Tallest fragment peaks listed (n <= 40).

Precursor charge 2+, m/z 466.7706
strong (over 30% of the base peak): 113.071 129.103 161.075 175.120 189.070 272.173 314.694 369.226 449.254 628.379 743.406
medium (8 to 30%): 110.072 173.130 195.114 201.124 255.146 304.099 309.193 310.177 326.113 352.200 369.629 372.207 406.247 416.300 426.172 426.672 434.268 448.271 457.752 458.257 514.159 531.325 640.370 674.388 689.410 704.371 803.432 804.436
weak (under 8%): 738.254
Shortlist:
1) KDLWSRK (0.90)
Chemical formula: C42H69N13O11; Matched intensity: 10%; Backbone bonds with an ion: 2 of 6; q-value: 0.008; Residues the ladder does not order: L3-K7
Peak labels:
129.103,y(1)-H2O+
458.257,precursor-NH3++
689.410,y(5)+
804.436,y(6)+

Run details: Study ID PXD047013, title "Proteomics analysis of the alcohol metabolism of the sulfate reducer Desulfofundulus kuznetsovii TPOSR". Sampled organism(s): Desulfofundulus sp. TPOSR. The sample: strain: TPOSR (DSM 110707); genome: GCF_011393055.1; material: cells; treatment: lactate (20 mM) as electron donor; time: mid-exponential phase. Protein digestion was performed with trypsin. Measured on Orbitrap Exploris 480 (HCD).